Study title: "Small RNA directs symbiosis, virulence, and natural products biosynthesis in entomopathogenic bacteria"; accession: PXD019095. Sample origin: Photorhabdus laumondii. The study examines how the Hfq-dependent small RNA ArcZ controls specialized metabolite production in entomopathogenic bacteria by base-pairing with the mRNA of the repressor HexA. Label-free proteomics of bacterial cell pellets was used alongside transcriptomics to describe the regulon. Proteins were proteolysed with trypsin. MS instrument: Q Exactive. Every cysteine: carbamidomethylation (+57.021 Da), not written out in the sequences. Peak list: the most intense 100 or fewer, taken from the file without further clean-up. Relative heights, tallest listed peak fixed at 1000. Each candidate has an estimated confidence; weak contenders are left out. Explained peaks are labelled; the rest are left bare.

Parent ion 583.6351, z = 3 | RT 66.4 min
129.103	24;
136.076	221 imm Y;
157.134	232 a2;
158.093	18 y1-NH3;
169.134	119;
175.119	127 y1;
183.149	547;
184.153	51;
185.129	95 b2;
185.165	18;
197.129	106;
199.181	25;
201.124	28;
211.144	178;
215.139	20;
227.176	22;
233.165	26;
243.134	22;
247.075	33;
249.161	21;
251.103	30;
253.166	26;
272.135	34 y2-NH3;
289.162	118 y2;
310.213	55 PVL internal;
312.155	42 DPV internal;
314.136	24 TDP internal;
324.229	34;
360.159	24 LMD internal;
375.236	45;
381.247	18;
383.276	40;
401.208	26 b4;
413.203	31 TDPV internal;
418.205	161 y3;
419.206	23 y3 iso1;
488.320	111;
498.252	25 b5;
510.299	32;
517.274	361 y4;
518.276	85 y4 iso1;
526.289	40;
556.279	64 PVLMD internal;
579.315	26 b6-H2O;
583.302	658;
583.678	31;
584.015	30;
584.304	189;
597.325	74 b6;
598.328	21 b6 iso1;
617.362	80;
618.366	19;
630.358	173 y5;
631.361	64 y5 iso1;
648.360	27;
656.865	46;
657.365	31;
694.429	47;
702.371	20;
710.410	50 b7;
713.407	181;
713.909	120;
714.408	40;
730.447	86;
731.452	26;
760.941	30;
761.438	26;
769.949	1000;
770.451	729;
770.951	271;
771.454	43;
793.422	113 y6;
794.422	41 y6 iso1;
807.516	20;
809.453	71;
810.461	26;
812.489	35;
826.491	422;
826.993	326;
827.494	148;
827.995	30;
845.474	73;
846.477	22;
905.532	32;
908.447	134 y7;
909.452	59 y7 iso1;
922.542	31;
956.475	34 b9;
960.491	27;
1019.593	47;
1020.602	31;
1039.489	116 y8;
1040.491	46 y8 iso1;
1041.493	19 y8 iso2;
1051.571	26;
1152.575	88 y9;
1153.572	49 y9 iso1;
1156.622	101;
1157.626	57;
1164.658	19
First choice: AITDPVLMDYLVENR (99%)
Precursor mass error: +1.1 ppm
Backbone bonds with an ion: 12 of 14
Protein match: Adenosine deaminase (add, Q7N4H5)
Measured neutral mass: 1747.883 Da